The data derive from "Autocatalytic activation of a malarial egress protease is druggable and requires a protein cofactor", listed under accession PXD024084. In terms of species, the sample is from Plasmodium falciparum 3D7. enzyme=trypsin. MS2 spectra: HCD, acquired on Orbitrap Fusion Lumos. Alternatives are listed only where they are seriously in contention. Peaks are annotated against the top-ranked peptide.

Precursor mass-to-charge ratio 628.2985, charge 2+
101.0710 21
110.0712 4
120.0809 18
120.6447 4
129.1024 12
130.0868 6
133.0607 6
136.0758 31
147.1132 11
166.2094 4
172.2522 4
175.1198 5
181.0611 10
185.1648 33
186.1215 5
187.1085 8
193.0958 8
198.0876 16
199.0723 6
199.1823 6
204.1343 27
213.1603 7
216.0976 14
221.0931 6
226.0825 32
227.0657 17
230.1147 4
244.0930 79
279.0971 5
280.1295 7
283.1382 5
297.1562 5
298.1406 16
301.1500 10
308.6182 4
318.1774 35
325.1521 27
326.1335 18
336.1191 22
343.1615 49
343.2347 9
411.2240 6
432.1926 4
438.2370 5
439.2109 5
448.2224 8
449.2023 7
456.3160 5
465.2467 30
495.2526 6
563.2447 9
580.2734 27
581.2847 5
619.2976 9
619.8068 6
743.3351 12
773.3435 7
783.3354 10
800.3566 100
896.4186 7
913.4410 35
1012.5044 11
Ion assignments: 147.11 is y1, 204.13 is y2, 318.18 is y3, 465.25 is y4, 580.27 is y5, 743.34 is y6, 800.36 is y7, 913.44 is y8, 1012.50 is y9, 244.09 is b2, 343.16 is b3, 129.10 is y1-H2O, 130.09 is y1-NH3, 187.11 is y2-NH3, 301.15 is y3-NH3, 448.22 is y4-NH3, 563.24 is y5-NH3, 783.34 is y7-NH3, 896.42 is y8-NH3, 226.08 is b2-H2O, 227.07 is b2-NH3, 325.15 is b3-H2O, 326.13 is b3-NH3, 438.24 is b4-H2O, 495.25 is b5-H2O, 773.34 is b7-H2O, 101.07 is a1, 216.10 is a2, 619.30 is precursor-H2O²⁺, 185.16 is int. VI-CO, 193.10 is int. GY-CO, 213.16 is int. VI, 221.09 is int. GY, 279.10 is int. YD, 336.12 is int. GYD, 449.20 is int. IGYD, 120.08 is immonium F, 136.08 is immonium Y
Ranked matches:
#1 QDVIGYDFNGK (99%)
PTMs: none; Precursor error: -4.5 ppm; Intensity explained: 84%; Backbone bonds with an ion: 9 of 10; From protein: Serine-repeat antigen protein 6 (SERA6, Q9TY96); Observed mass: 1254.582 Da; Cleavage: one end was not made by the enzyme; Residues the ladder does not order: Q1-D2